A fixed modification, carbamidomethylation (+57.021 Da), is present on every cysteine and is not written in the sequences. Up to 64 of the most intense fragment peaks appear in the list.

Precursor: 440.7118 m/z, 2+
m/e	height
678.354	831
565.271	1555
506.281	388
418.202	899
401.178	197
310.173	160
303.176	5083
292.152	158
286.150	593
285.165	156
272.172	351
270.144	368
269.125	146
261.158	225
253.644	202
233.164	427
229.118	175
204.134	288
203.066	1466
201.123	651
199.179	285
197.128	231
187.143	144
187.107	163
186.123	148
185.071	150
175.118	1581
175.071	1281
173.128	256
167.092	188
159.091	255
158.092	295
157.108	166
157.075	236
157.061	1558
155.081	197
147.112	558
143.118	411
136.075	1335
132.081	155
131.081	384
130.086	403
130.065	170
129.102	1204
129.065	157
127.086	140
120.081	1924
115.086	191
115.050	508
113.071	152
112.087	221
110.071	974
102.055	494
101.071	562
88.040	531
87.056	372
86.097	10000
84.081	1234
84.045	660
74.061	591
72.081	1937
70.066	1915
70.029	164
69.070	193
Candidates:
* SDLFDQR | 0.99
Chemical formula: C37H57N11O14
Monoisotopic mass: 879.4086 Da
Error: +0.5 ppm
Matched intensity: 60%
Backbone bonds with an ion: 5 of 6
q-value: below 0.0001
Protein: Eukaryotic peptide chain release factor subunit 1 (PHATRDRAFT_50796, B7FU01)
Position in protein: 240-246
Assignments:
84.045: immonium Q-NH3
86.097: immonium L/I
88.040: immonium D
101.071: immonium Q
112.087: immonium R-NH3
120.081: immonium F
157.108: y1-H2O
158.092: y1-NH3
175.071: a2
175.118: y1
201.123: internal-DL-CO
203.066: b2
229.118: internal-DL
233.164: internal-LF-CO
261.158: internal-LF
285.165: y2-H2O
286.150: y2-NH3
303.176: y2
401.178: y3-NH3
418.202: y3
565.271: y4
678.354: y5

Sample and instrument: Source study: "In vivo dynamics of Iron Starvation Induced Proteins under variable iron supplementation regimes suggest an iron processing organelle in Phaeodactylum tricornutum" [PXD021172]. The biological material was derived from Phaeodactylum tricornutum. Recorded for this sample: material: cells. The digestion used trypsin. MS used: Q Exactive Plus.